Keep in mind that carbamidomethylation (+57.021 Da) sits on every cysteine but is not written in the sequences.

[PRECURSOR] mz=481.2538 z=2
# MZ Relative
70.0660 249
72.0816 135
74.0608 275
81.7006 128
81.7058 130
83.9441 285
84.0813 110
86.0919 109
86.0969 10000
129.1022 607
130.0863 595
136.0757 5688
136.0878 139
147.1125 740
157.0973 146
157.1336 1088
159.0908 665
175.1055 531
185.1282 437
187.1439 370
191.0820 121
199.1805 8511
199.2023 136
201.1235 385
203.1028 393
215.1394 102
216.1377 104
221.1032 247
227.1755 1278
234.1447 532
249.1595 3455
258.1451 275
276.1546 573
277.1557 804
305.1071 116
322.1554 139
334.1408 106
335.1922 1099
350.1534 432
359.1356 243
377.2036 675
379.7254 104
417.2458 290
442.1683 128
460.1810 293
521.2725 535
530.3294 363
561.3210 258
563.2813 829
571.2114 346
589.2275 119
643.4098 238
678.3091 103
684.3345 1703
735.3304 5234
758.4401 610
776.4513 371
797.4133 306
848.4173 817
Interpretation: LIGDWTEK
Reliability: high
Lower-ranked matches: n/a
PTMs: none
Formula: C44H68N10O14
Calculated monoisotopic mass: 960.4916 Da
Intensity explained: 58%
Bond coverage: 7 of 7
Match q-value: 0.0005
Species: Psylliodes chrysocephalus
Observed mass: 960.493 Da
Explained peaks:
- T immonium, 74.0608
- K-NH3 immonium, 84.0813
- L/I immonium, 86.0969
- y1-H2O, 129.1022
- y1-NH3, 130.0863
- y1, 147.1125
- W immonium, 159.0908
- a2, 199.1805
- b2, 227.1755
- y2-H2O, 258.1451
- y2, 276.1546
- internal GDW, 359.1356
- y3, 377.2036
- internal GDWT, 460.1810
- y4, 563.2813
- y5, 678.3091
- y6, 735.3304
- y7, 848.4173

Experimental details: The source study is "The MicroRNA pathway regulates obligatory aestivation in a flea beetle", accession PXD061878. Sample: Psylliodes chrysocephalus. Sample details: material: whole body, adult females (pool of 4). Peptides were produced with trypsin as the protease. For these measurements the instrument was Q Exactive and fragmentation was done by HCD.